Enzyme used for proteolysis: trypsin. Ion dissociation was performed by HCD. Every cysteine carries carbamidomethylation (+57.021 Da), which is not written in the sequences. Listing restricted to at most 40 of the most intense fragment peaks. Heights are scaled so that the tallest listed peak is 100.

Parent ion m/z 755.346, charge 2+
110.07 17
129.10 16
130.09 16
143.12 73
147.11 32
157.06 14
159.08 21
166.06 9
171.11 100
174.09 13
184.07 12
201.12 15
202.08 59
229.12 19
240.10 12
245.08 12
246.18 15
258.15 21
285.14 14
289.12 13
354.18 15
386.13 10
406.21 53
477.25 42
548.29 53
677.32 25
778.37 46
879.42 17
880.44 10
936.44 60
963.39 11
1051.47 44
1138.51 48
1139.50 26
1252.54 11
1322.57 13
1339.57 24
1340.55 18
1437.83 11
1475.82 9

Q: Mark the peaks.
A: b2 at 171.11, a2 at 143.12, y9 at 936.44, SN internal at 202.08, y3 at 406.21, y5 at 548.29, y11 at 1138.51, y7 at 778.37, y10 at 1051.47, y4 at 477.25, y1 at 147.11, y6 at 677.32, y13 at 1339.57, AS internal at 159.08, b3 at 258.15, y8 at 879.42, y1-H2O at 129.10, y1-NH3 at 130.09, b4-H2O at 354.18, y2 at 246.18, SN-CO internal at 174.09, SNS internal at 289.12, y13-NH3 at 1322.57, SN-H2O internal at 184.07, y12 at 1252.54

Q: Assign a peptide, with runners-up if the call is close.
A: VASNSDGTTEAACVK, confident, 99%

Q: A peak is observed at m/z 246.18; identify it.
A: The peak at m/z 246.18 belongs to y2, i.e. the last 2 residues (VK), charge 1+.

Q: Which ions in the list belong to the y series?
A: y1, y2, y3, y4, y5, y6, y7, y8, y9, y10, y11, y12 and y13.

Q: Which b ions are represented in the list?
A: b2 and b3.

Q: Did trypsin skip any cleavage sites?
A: It has none.